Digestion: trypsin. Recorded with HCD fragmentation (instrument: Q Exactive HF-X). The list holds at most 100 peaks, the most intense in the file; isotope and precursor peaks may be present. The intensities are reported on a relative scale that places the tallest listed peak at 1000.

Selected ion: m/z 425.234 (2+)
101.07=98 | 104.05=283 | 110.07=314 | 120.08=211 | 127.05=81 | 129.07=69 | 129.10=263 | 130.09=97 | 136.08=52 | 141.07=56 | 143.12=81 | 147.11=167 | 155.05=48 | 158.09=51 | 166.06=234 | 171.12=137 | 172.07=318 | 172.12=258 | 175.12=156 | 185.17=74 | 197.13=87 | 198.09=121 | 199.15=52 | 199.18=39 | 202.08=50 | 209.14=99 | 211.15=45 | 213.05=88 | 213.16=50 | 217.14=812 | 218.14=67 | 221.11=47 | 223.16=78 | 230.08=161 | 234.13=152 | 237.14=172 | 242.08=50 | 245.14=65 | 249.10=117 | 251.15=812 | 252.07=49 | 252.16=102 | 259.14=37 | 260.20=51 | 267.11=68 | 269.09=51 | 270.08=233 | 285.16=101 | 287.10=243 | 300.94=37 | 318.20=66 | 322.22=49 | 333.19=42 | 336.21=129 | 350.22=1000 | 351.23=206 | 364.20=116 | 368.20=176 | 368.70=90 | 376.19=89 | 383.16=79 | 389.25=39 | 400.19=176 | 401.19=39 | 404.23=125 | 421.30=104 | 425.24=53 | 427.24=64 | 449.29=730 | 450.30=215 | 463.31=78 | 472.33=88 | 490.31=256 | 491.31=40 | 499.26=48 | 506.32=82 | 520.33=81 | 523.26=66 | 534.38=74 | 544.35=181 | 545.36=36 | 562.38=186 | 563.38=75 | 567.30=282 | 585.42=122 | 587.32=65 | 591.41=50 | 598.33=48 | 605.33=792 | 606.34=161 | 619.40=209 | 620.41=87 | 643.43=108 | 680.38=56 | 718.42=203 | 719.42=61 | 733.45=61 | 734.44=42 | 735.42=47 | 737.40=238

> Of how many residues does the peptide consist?
It contains 7 residues.

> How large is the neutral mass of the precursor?
Take the m/z, subtract 1.00728, multiply what remains by 2, and you get 848.453 Da.

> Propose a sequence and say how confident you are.
MIDTLTR
Reliability: very strong, 99%
Alternatives: none found

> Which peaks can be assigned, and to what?
217.14 [a2] | 605.33 [y5] | 104.05 [Imm-M] | 490.31 [y4] | 718.42 [y6] | 606.34 [y5 iso1] | 175.12 [y1] | 218.14 [a2 iso1] | 245.14 [b2] | 587.32 [y5-H2O] | 719.42 [y6 iso1] | 158.09 [y1-NH3] | 491.31 [y4 iso1] | 389.25 [y3] | 259.14 [y2-NH3]

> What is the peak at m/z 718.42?
The signal at m/z 718.42 corresponds to y6, namely the last 6 residues (IDTLTR), charge 1+.

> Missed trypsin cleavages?
Zero missed sites.